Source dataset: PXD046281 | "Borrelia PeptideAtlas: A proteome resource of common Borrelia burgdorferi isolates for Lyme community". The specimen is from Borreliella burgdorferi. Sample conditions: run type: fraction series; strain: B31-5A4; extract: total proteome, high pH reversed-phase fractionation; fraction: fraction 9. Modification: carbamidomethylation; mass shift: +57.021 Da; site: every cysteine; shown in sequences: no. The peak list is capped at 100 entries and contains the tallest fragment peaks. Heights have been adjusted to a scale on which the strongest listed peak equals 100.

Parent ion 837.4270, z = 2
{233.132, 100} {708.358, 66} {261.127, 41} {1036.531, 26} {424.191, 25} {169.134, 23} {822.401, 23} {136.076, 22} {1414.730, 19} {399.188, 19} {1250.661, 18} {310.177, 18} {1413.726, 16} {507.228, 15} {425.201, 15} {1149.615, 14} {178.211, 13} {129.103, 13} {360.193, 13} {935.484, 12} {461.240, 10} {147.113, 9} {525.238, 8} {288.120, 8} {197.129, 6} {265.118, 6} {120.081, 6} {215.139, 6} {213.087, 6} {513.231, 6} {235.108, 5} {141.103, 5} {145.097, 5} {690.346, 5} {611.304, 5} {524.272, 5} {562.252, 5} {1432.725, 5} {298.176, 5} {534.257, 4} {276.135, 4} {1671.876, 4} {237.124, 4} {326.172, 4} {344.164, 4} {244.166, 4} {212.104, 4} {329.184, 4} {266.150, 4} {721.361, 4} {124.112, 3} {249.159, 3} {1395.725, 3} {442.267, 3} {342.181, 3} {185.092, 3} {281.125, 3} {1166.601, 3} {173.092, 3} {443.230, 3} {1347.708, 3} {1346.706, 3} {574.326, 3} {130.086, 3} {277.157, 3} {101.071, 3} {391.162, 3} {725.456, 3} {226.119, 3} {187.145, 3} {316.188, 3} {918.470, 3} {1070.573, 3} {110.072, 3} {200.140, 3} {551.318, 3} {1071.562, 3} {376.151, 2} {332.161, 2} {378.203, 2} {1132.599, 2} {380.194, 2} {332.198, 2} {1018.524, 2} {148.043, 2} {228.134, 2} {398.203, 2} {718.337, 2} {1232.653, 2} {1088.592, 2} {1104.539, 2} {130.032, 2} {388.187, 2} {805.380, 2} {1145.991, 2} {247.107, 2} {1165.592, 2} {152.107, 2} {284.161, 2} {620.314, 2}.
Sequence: M(ox)IYTLTLNPSVDYK (very high)
Modified residues: oxidation on M1; Calculated mass: 1672.8382 Da; Precursor error: +0.7 ppm; Cleavages seen: 12 of 13; Observed mass: 1672.839 Da
What each peak is:
m/z 129.10: y1-H2O
m/z 130.09: y1-NH3
m/z 136.08: Imm-Y
m/z 147.11: y1
m/z 185.09: internal PS
m/z 187.15: internal TL-CO
m/z 197.13: b2-CH4SO
m/z 200.14: internal LN-CO
m/z 212.10: internal NP
m/z 215.14: internal TL
m/z 228.13: internal LN
m/z 233.13: a2
m/z 237.12: internal YT-CO
m/z 247.11: internal YT-H2O
m/z 249.16: internal IY-CO
m/z 261.13: b2
m/z 265.12: internal YT
m/z 266.15: internal PSV-H2O
m/z 277.16: internal IY
m/z 284.16: internal PSV
m/z 298.18: internal TLT-H2O
m/z 310.18: y2
m/z 316.19: internal TLT
m/z 329.18: internal TLN
m/z 360.19: b3-CH4SO
m/z 378.20: internal IYT
m/z 398.20: internal NPSV
m/z 399.19: internal PSVD
m/z 424.19: b3
m/z 425.20: y3
m/z 442.27: internal LTLN
m/z 461.24: b4-CH4SO
m/z 507.23: b4-H2O
m/z 524.27: y4
m/z 525.24: b4
m/z 562.25: internal PSVDY
m/z 574.33: b5-CH4SO
m/z 611.30: y5
m/z 620.31: b5-H2O
m/z 690.35: y6-H2O
m/z 708.36: y6
m/z 721.36: b6-H2O
m/z 805.38: y7-NH3
m/z 822.40: y7
m/z 935.48: y8
m/z 1018.52: y9-H2O
m/z 1036.53: y9
m/z 1149.62: y10
m/z 1250.66: y11
m/z 1395.73: y12-H2O
m/z 1413.73: y12
m/z 1414.73: y12 iso1